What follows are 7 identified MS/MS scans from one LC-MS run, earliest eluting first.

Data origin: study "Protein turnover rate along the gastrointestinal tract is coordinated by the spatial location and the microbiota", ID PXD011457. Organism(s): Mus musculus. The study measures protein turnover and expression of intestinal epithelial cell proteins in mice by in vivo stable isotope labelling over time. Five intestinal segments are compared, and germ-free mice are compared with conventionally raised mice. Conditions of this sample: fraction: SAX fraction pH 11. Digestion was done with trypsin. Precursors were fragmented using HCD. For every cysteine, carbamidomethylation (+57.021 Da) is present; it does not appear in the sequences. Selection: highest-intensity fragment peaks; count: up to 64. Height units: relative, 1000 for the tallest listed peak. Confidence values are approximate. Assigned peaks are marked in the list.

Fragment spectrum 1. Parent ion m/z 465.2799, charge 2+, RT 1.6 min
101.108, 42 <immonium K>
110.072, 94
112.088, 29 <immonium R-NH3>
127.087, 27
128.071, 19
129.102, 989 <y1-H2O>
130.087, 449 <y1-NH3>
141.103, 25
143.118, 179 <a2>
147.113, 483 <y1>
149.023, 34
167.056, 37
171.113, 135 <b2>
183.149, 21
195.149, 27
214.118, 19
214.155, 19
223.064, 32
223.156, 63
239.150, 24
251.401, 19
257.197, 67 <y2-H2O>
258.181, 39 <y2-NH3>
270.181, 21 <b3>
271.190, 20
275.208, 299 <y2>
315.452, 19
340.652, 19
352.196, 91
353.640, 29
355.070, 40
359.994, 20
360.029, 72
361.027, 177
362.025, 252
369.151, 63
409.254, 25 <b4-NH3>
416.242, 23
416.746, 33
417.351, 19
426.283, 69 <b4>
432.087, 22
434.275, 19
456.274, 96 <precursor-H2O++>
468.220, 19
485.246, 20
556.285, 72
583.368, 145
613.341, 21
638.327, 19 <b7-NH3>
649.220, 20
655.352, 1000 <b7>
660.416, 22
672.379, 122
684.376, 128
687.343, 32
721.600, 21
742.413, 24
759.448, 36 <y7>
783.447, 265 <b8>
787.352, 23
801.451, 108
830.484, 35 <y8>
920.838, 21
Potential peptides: {"VAVRGGDKK": "99%"}
Modifications: none
Molecular formula: C39H72N14O12
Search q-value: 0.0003

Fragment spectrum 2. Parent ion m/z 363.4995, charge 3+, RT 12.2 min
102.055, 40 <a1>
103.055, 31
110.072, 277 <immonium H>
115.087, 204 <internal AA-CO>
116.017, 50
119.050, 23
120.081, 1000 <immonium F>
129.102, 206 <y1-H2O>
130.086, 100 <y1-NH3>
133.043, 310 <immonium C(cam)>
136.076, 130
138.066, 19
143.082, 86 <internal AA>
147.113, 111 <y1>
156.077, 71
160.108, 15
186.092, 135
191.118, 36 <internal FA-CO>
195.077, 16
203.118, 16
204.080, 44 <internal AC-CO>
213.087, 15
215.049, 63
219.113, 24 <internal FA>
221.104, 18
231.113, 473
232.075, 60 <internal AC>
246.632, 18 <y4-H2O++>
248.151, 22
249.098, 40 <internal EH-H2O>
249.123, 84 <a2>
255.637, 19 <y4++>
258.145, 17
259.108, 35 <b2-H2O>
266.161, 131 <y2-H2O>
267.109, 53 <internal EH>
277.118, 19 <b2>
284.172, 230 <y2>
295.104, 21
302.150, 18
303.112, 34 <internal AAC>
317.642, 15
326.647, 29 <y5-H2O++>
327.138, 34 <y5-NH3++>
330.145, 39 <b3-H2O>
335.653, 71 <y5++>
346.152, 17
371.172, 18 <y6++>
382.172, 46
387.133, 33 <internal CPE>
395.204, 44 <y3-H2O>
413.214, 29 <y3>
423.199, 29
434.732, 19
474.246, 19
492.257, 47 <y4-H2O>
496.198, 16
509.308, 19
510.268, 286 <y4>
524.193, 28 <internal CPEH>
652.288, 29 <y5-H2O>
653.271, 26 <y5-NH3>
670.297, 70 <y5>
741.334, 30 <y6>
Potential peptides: {"EFAACPEHK": "99%"}
Modifications: only the fixed ones
Molecular formula: C47H69N13O15S
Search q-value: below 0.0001

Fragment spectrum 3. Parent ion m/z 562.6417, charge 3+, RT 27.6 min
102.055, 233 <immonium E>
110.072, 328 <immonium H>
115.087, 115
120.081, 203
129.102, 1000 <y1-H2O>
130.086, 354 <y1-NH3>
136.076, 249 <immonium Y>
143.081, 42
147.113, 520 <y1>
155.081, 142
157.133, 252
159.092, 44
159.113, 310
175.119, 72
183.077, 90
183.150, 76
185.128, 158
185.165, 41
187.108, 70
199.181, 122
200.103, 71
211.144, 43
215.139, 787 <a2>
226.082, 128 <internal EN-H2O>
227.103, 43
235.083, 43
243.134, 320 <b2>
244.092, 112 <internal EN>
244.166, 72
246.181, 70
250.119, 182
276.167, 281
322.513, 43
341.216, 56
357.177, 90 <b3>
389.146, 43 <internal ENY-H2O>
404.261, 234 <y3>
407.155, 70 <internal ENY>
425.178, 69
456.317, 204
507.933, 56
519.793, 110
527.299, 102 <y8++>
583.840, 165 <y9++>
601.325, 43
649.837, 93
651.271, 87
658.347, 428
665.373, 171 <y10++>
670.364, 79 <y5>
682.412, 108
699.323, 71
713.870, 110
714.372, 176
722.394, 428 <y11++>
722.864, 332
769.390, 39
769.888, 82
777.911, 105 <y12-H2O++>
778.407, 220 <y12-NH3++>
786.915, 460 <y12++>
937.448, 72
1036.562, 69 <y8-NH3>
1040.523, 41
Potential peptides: {"IENYLLRNHETRK": "99%"}
Modifications: none
Molecular formula: C73H120N24O22
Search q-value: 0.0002

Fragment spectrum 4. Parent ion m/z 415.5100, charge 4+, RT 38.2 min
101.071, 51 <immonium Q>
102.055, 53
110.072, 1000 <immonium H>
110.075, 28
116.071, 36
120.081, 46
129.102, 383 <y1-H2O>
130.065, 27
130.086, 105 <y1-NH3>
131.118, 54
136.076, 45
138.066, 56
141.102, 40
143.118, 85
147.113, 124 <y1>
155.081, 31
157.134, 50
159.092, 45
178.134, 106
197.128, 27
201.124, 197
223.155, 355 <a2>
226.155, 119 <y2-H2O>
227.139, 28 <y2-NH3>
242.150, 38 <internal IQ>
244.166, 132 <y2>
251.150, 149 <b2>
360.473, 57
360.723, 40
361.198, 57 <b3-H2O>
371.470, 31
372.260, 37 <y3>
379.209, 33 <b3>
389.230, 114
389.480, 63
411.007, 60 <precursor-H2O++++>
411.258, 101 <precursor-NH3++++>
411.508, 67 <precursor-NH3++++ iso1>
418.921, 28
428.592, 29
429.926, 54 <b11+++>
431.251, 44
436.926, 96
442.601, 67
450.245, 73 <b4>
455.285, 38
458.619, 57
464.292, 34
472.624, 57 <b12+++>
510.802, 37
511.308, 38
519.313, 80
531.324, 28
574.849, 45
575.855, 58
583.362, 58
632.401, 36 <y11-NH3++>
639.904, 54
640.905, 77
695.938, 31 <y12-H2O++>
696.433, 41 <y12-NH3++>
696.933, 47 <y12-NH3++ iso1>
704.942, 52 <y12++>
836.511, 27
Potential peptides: {"HIQALAIRRLDKPK": "90%"}
Modifications: none
Molecular formula: C74H131N25O18
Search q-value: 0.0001

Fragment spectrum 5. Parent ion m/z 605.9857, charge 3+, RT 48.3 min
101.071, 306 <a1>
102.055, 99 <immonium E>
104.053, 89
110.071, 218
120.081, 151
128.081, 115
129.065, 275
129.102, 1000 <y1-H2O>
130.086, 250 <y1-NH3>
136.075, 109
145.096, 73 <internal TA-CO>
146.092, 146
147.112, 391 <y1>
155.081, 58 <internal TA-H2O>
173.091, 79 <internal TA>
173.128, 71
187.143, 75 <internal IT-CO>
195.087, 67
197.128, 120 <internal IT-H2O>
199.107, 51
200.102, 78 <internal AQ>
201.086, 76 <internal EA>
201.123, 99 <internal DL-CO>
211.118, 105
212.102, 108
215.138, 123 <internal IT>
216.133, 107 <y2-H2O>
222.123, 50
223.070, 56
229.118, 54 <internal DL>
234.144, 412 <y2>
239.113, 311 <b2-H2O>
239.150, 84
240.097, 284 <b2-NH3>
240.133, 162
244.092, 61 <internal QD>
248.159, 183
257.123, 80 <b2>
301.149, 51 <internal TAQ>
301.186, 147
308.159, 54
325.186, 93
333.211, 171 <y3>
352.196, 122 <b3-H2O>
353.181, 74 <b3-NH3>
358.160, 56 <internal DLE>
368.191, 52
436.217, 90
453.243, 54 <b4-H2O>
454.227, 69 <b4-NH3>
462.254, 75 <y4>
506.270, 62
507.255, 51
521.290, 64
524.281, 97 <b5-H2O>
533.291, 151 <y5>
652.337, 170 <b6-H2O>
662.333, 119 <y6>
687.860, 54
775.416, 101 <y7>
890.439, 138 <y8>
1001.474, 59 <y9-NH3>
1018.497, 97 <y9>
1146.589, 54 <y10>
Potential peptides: {"QQITAQKQDLEAEVSK": "99%"}
Modifications: none
Molecular formula: C76H130N22O29
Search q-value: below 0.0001

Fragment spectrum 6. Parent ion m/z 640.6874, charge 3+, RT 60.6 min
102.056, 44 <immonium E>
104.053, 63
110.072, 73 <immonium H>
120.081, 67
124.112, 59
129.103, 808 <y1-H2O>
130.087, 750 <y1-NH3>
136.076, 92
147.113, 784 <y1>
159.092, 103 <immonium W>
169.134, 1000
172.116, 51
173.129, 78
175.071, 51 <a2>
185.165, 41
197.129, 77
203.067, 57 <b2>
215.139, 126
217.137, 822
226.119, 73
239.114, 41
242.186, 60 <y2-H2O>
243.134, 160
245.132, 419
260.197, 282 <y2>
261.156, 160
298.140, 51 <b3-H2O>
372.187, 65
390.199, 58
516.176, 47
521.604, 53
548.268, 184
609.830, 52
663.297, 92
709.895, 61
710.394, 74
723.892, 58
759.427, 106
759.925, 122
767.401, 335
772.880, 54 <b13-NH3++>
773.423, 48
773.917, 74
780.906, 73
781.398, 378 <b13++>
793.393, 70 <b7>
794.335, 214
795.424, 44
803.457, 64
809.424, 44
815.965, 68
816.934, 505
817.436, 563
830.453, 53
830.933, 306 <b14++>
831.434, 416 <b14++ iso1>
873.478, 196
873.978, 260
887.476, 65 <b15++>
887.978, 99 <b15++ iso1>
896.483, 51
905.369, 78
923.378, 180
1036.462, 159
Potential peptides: {"DSIPRSHWERTPVVLK": "90%"}
Modifications: none
Molecular formula: C86H138N26O24
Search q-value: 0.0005

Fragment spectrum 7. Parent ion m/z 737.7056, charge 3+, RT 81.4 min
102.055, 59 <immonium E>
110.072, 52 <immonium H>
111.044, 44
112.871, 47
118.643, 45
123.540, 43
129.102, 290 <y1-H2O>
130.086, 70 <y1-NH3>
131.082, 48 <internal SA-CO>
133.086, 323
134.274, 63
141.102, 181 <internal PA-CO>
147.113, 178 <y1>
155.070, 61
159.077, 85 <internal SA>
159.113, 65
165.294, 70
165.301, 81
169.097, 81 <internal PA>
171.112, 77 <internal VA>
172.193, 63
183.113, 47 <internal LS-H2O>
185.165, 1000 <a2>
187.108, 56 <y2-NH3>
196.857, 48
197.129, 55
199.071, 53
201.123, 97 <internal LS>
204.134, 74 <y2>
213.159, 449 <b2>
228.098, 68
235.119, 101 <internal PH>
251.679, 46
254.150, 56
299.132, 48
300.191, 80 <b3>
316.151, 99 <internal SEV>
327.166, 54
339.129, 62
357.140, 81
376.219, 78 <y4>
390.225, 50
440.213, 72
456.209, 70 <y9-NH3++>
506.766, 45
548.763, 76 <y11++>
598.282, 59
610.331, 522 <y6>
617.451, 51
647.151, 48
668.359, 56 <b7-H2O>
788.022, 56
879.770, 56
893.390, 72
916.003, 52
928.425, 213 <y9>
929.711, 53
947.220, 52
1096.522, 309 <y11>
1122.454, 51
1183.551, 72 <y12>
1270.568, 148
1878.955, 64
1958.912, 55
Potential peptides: {"VLSASEVAALSSPASCAPHTAGK": "90%"}
Modifications: only the fixed ones
Molecular formula: C93H155N27O33S
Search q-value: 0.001